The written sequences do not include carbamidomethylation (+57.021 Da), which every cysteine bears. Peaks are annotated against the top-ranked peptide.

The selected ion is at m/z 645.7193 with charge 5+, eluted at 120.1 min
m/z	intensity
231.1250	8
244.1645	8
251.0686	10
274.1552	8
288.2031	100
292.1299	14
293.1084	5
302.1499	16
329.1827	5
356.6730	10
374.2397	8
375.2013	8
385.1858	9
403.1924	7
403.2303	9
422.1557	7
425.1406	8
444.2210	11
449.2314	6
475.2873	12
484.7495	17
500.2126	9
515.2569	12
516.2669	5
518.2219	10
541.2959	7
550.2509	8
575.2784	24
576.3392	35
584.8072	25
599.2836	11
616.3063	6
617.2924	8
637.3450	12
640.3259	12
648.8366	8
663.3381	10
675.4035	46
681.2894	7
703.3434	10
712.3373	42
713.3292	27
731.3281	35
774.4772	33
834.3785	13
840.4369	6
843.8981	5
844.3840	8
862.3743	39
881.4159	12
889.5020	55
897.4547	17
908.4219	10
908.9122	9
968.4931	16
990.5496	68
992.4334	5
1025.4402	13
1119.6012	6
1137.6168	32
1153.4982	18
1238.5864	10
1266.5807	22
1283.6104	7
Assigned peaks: y2 288.2031 | y6 712.3373 | b8 862.3743 | b7 731.3281 | b7-H2O 713.3292 | y11 2+ 584.8072 | y5 575.2784 | b11 1266.5807 | b10 1153.4982 | y8 897.4547 | y9 2+ 484.7495 | y9 968.4931 | internal YQ 292.1299 | b9 1025.4402 | a8 834.3785 | b5 515.2569 | y12-NH3 2+ 640.3259 | b4 444.2210 | b15 2+ 908.4219 | a7 703.3434 | a11 1238.5864 | y6 2+ 356.6730 | y3 403.2303 | internal KYEE 550.2509 | internal HGDD 425.1406 | y12 2+ 648.8366 | internal YEE 422.1557 | y10 2+ 541.2959 | y8 2+ 449.2314 | y7 840.4369 | b14 2+ 843.8981 | internal LQS 329.1827
Possible peptides:
1. SRAEAESMYQIKYEELQSLAGKHGDDLR (0.99)
PTMs: none; Calculated monoisotopic mass: 3223.5568 Da; Bonds covered: 19 of 27; Species: Homo sapiens

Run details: The sample was obtained from Homo sapiens. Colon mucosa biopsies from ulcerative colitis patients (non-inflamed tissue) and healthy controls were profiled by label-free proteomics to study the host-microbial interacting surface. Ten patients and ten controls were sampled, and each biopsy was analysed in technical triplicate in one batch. Sample details: material: colon mucosa biopsy (sigmoid); clinical group: ulcerative colitis (non-inflamed tissue); method: nanoLC C18, Q Exactive Plus, positive DDA, label-free. The peptides result from digestion with trypsin. Which fragmentation method? HCD.